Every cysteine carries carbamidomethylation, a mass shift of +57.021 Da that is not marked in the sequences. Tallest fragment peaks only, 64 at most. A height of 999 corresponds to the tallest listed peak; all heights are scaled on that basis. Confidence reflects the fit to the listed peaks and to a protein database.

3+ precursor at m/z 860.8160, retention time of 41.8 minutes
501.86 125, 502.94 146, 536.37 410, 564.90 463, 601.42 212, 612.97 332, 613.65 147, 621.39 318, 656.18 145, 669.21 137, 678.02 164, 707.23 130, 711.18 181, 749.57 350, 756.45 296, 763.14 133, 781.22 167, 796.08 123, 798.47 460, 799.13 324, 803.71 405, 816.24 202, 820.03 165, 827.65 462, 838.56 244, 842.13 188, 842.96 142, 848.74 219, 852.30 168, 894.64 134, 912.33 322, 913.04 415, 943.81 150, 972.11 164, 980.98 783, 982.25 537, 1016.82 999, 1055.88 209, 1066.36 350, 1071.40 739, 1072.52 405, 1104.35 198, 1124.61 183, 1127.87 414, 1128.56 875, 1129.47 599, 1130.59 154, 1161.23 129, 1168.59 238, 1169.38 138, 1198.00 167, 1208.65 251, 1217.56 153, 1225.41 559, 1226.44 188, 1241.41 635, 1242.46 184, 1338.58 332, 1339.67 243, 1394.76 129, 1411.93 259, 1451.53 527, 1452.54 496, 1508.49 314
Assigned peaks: 1071.40 is y11; 536.37 is y11(2+); 1128.56 is y12 +G; 564.90 is y12(2+); 1241.41 is y13 +I; 621.39 is y13(2+); 763.14 is y16(2+) +LGI; 912.33 is y19(2+) +GEI; 980.98 is y20(2+) +H; 1016.82 is y21(2+) +A; 1066.36 is y22(2+) +V; 711.18 is y22(3+); 749.57 is y23(3+) +D; 798.47 is y24(3+) +F; 827.65 is y25(3+) +S; 1168.59 is b11; 1225.41 is b12 +G; 1338.58 is b13 +I; 1451.53 is b14 +I; 1508.49 is b15 +G; 803.71 is b16(2+) +P; 1104.35 is b23(2+); 1217.56 is b25(2+) +LL; 972.11 is y20-H2O(2+); 678.02 is y14(2+) or y21(3+); 1072.52 is y11 M+1; 1129.47 is y12 M+1; 1226.44 is b12 M+1; 1242.46 is y13 M+1; 1339.67 is b13 M+1; 1452.54 is b14 M+1
First choice: VSFDVAHGEILGIIGPNGGGKSTLLK via the M+1 peak [30%]; or VSFDVAHGEILGIIGPN[Deamidated]GGGKSTLLK [5%]
Either deamidation, or the instrument picked a heavier isotope.
Precursor neutral mass: 2579.426 Da (M+1 peak)

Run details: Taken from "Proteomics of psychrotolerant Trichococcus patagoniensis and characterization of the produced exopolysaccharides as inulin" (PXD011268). Source organism: Trichococcus patagoniensis. The sample: strain: DSM 18806T; material: cells; treatment: growth at 0 °C; extract: French press lysate, in-gel tryptic digest; fraction: gel slice c. Proteolysis: trypsin. Recorded with CID fragmentation (instrument: LTQ Orbitrap). Fragment m/z values are accurate only to about 0.5.